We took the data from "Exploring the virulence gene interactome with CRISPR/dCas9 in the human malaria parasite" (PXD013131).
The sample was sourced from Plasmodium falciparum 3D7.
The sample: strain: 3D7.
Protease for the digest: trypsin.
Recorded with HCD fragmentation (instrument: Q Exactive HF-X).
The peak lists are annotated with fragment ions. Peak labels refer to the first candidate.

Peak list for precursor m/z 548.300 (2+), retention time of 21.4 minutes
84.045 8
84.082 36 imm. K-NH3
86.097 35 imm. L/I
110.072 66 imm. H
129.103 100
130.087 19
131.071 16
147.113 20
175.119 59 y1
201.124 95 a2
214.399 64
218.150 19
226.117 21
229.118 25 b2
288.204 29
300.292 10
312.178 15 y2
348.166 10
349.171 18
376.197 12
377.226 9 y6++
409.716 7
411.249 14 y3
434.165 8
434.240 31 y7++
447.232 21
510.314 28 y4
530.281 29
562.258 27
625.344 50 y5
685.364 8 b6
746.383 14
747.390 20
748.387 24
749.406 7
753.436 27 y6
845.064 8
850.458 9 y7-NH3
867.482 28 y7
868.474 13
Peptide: DINKDVVHR 99%
PTMs: none; Organism: Plasmodium falciparum